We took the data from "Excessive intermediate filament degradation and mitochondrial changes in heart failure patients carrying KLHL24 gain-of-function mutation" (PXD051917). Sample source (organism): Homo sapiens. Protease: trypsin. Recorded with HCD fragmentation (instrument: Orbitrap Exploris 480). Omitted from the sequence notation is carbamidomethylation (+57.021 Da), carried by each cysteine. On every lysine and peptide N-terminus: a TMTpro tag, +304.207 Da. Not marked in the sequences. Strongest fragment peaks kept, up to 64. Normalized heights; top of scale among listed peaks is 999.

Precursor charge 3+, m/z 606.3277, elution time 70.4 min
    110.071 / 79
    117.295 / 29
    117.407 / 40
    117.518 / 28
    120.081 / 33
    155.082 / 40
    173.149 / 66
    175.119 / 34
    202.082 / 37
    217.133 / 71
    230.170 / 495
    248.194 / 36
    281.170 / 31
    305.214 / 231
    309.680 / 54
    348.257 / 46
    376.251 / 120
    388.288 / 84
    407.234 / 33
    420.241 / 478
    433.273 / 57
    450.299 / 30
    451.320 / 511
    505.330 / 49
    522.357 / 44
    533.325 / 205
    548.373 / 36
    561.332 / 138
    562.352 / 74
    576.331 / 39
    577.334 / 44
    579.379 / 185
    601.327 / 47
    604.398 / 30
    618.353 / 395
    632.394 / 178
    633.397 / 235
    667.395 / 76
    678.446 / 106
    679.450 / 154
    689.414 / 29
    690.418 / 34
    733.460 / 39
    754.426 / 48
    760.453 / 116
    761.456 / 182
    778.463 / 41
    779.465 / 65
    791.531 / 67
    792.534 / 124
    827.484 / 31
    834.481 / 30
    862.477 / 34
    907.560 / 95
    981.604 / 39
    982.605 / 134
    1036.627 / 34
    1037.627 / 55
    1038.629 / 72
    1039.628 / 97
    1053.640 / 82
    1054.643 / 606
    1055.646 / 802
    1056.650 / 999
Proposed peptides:
1. AGQGPFSNSSEK - 99%
Modifications: only the fixed ones; Chemical formula: C66[13C]14H127N17[15N]4O26; Precursor mass error: +0.0 ppm; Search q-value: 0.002; Taxon: Homo sapiens; Precursor neutral mass: 1815.961 Da; Order not fixed by the main ion series: P5-F6, S7-N8, S10-E11
Peaks accounted for: 451.320 is y1 | 667.395 is y3 | 754.426 is y4 | 376.251 is b1 | 433.273 is b2 | 561.332 is b3 | 618.353 is b4 | 862.477 is b6 | 562.352 is y2-18 | 601.327 is b4-17 | 348.257 is a1 | 834.481 is a6 | 120.081 is Imm-F | 305.214 is cleaved tag